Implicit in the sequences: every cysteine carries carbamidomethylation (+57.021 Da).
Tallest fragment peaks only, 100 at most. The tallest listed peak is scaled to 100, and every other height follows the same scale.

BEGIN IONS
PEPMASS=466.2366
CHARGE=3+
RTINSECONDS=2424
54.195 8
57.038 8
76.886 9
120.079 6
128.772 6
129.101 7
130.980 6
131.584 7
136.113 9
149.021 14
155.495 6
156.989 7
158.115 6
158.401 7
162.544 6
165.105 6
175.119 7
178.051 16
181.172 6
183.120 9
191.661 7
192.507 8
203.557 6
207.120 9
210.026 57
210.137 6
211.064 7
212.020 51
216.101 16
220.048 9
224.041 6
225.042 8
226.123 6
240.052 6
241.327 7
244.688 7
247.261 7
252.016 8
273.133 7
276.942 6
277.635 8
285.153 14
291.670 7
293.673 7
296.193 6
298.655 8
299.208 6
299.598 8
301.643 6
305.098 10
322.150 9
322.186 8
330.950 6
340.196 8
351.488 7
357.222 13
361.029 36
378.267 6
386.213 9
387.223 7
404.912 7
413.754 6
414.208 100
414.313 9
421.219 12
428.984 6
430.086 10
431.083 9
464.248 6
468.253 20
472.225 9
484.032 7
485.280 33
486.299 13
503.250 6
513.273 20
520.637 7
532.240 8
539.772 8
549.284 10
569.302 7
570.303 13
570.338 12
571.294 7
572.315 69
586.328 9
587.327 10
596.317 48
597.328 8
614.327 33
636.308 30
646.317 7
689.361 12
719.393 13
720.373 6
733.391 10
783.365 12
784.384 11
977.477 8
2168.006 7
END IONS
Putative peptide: RAGEVTFSQVM[Oxidation]R - 0.99
PTMs: oxidation on M11
Precursor mass error: -3.5 ppm
Matched intensity: 35%
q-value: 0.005
Measured neutral mass: 1395.688 Da
Order not shown by the fragments: R1-E4
Peak annotations: 175.119 = y1 | 322.150 = y2 | 421.219 = y3 | 549.284 = y4 | 636.308 = y5 | 783.365 = y6 | 414.208 = b4 | 513.273 = b5 | 614.327 = b6 | 357.222 = y3-CH4SO | 572.315 = y5-CH4SO | 210.137 = b2-H2O | 596.317 = b6-H2O | 298.655 = b6-H2O^2 | 386.213 = a4 | 485.280 = a5 | 586.328 = a6 | 120.079 = imm F

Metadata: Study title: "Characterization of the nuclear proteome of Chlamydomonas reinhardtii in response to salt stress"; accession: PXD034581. Derived from Chlamydomonas reinhardtii. Conditions of this sample: strain: CC-503 cw92 mt+; material: cells; extract: nuclear proteins; medium: TAP medium; time: 24 h. Digestion of the proteins employed trypsin. Tandem mass spectra were obtained on maXis.